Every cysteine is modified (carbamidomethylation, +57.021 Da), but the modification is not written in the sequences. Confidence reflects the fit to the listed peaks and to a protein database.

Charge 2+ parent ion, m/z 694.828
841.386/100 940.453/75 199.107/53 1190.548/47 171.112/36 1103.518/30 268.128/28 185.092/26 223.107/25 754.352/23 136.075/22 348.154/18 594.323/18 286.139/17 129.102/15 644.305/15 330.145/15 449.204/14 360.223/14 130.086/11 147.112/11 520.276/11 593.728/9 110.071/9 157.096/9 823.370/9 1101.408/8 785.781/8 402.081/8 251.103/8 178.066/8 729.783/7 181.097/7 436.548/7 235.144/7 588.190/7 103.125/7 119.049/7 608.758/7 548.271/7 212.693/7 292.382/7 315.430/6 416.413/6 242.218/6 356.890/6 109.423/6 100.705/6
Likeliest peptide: TPSYVSCSFGGVK (prob. 0.99)
Mods: only the fixed ones | Molecular formula: C61H93N15O20S | Intensity explained: 82% | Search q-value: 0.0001 | Protein: Keratin, type II cytoskeletal 8-like (LOC115583920, A0A671XHD7) | Location: 497-509 | Species: Sparus aurata | Measured neutral mass: 1387.641 Da | Order not fixed by the main ion series: S8-F9, G10-V12
Fragment matches:
147.112  y1
360.223  y4
594.323  y6
754.352  y7
841.386  y8
940.453  y9
1103.518  y10
1190.548  y11
644.305  y12++
199.107  b2
286.139  b3
449.204  b4
548.271  b5
129.102  y1-H2O
130.086  y1-NH3
823.370  y8-H2O
181.097  b2-H2O
268.128  b3-H2O
171.112  a2
520.276  a5
157.096  int. GV
185.092  int. PS
223.107  int. SY-CO
251.103  int. SY
330.145  int. PSY-H2O
348.154  int. PSY
136.075  immonium Y

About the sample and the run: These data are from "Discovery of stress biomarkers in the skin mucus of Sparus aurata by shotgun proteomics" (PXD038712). In terms of species, the sample is from Sparus aurata. Proteolytic enzyme: trypsin. What were the spectra measured on? Q Exactive.